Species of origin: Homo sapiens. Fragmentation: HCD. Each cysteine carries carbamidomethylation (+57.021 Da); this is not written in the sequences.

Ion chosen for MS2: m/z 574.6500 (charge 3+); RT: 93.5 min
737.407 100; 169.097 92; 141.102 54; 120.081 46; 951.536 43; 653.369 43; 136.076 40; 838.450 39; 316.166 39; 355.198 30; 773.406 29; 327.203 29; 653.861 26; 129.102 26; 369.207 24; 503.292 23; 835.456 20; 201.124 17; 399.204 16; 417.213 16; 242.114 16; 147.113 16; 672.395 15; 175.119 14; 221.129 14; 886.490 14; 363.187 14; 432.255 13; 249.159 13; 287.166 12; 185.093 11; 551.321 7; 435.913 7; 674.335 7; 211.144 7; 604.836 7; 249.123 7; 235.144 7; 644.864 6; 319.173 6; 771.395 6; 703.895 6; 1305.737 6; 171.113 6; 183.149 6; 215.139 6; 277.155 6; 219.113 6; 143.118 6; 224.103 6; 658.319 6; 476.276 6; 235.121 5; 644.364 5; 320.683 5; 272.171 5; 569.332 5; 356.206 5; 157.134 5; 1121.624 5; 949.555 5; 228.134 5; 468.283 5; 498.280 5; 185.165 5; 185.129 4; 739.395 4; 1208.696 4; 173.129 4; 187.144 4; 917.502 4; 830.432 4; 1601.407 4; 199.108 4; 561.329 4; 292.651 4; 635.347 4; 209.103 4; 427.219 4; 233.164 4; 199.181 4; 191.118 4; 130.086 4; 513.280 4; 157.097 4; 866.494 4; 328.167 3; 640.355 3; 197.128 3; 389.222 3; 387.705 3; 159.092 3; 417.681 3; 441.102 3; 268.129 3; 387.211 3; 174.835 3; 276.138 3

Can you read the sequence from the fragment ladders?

For precursor m/z 574.6500 and charge 3+: neutral mass 1720.928 Da.

y ladder, read from the C-terminal end, beginning with water plus a proton (19.018):
y1 175.119: +156.101 = R
y3 319.173: +144.054 = a gap that fits G + S (order open)
y4 432.255: +113.082 = L/I
y5 503.292: +71.037 = A
y6 640.355: +137.063 = H
y7 737.407: +97.052 = P
y8 838.450: +101.043 = T
y9 951.536: +113.086 = L/I
y11 1121.624: +170.088 = a gap that fits A + V, or G + L/I (order open)
Final y -> MH+: 600.31 = a gap that this step does not resolve

The b series goes from the N-terminus, and its starting value is a proton (1.007):
b2 169.097: +168.090 = a gap that fits A + P (order open)
b3 316.166: +147.069 = F
b4 417.213: +101.047 = T
b 658.319: +241.106 = a gap that this step does not resolve
b 771.395: +113.076 = L/I

Across the two ladders, b 417.213 to the complement of y 1121.624: 184.11 = a gap that fits A + L/I (order open)
Across the two ladders, b 658.319 to the complement of y 1121.624: 57.00 = G

These singly charged ions give only part of the sequence: {168.090}FT{184.11}GLLTPHAL{144.054}R. L is written for L/I.

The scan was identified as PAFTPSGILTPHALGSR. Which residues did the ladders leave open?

PA accounts for the 168.090 gap (calc. 168.090).
PS accounts for the 184.11 gap (calc. 184.085).
GS accounts for the 144.054 gap (calc. 144.053).
The whole peptide comes to 1720.926 Da, against 1720.928 measured.

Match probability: 99%
Fragment assignments: 175.119 = y1, 319.173 = y3, 432.255 = y4, 503.292 = y5, 640.355 = y6, 320.683 = y6²⁺, 737.407 = y7, 369.207 = y7²⁺, 838.450 = y8, 951.536 = y9, 476.276 = y9²⁺, 1121.624 = y11, 561.329 = y11²⁺, 1208.696 = y12, 604.836 = y12²⁺, 1305.737 = y13, 653.369 = y13²⁺, 703.895 = y14²⁺, 169.097 = b2, 316.166 = b3, 417.213 = b4, 658.319 = b7, 771.395 = b8, 644.364 = y13-H2O²⁺, 644.864 = y13-NH3²⁺, 399.204 = b4-H2O, 866.494 = b9-H2O, 141.102 = a2, 389.222 = a4, 143.118 = int. GI-CO, 157.097 = int. PS-CO, 157.134 = int. AL-CO, 171.113 = int. GI, 185.093 = int. PS, 185.129 = int. AL, 187.144 = int. LT-CO, 191.118 = int. AF-CO, 197.128 = int. LT-H2O, 199.108 = int. TP, 209.103 = int. HA, 215.139 = int. LT, 219.113 = int. AF, 221.129 = int. FT-CO, 224.103 = int. PSG-H2O, 235.121 = int. PH, 242.114 = int. PSG, 249.123 = int. FT, 355.198 = int. PSGI, 468.283 = int. PSGIL, 569.332 = int. PSGILT, 120.081 = imm. F